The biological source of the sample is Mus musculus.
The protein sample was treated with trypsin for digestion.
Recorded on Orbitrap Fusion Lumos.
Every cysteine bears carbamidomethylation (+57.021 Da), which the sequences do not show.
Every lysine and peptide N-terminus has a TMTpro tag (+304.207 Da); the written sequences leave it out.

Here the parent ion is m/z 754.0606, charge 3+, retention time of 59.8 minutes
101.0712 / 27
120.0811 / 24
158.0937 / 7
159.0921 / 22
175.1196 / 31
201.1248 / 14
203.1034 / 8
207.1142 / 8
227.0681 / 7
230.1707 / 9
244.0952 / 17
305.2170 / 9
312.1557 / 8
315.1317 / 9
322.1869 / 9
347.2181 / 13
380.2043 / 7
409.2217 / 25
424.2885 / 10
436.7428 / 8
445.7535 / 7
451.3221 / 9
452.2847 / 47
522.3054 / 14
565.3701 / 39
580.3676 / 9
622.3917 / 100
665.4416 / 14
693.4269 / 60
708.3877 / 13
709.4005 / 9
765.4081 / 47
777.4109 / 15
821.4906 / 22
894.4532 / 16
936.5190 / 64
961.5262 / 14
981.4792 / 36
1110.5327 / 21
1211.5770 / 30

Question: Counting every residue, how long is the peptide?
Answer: Length: 17 residues.

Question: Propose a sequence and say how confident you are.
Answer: {"FLGAQDLTESEGWLSFR": "99%"}

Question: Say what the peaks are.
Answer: 101.0712: imm Q, 120.0811: imm F, 158.0937: y1-NH3, 159.0921: imm W, 175.1196: y1, 201.1248: internal LS, 244.0952: internal QD, 305.2170: whole tag, 315.1317: internal AQD, 322.1869: y2, 409.2217: y3, 424.2885: a1, 452.2847: b1, 522.3054: y4, 565.3701: b2, 622.3917: b3, 693.4269: b4, 708.3877: y5, 765.4081: y6, 821.4906: b5, 894.4532: y7, 936.5190: b6, 981.4792: y8, 1110.5327: y9, 1211.5770: y10